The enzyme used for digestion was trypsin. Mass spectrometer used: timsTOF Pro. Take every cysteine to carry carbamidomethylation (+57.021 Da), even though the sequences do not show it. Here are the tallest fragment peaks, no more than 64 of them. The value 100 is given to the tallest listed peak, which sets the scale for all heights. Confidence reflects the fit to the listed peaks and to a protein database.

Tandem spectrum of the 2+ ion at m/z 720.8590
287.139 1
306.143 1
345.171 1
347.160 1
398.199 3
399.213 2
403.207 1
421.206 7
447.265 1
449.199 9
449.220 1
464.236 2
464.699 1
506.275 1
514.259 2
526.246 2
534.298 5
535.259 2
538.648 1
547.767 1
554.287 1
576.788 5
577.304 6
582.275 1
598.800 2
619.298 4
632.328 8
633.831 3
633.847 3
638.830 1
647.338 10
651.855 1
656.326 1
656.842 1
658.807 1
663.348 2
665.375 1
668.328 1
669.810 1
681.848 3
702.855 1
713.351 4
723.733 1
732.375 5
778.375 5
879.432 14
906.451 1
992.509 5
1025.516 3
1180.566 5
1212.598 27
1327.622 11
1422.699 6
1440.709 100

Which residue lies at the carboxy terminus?
E = glutamate.

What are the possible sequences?
#1 LDGYITDKHHLE (almost certain)

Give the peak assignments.
398.199,y3
421.206,a4
449.199,b4
535.259,y4
582.275,b10-NH3++
638.830,b11-NH3++
647.338,b11++
663.348,y5
778.375,b7
879.432,y7
906.451,b8
992.509,y8
1025.516,b9-H2O
1180.566,b10
1212.598,y10
1327.622,y11
1440.709,parent

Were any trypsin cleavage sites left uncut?
1 left uncut: after K8.

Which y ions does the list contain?
y3, y4, y5, y7, y8, y10 and y11.

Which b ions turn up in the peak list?
b4, b7, b8, b10 and b11.